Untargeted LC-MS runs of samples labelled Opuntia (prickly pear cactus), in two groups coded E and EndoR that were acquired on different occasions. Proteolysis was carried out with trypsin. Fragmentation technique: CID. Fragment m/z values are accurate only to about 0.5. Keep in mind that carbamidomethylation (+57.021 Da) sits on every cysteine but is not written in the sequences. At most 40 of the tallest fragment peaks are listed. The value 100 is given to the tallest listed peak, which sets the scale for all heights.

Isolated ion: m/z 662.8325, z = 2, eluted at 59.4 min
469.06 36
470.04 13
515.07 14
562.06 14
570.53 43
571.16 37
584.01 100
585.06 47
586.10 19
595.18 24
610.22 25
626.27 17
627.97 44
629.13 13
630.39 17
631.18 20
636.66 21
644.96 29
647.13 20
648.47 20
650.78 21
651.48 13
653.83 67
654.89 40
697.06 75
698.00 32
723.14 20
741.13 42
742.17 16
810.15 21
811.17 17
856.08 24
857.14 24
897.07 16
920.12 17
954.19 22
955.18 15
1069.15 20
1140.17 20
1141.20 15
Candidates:
  AIADGSLLDFM[+15.9949]R [99%]
Theoretical neutral mass: 1323.6493 Da
Bonds covered: 8 of 11
Measured neutral mass: 1323.650 Da
Order not fixed by the main ion series: A1-I2, F10-R12
Annotated peaks:
- y3, 469.06
- y3 isotope, 470.04
- b6, 515.07
- y10++, 570.53
- y4, 584.01
- y4 isotope, 585.06
- b7, 627.97
- b7 isotope, 629.13
- prec-H2O++, 653.83
- y5, 697.06
- y5 isotope, 698.00
- b8-H2O, 723.14
- b8, 741.13
- b8 isotope, 742.17
- y6, 810.15
- b9, 856.08
- y7, 897.07
- y8, 954.19
- y8 isotope, 955.18
- y9, 1069.15
- y10, 1140.17
- y10 isotope, 1141.20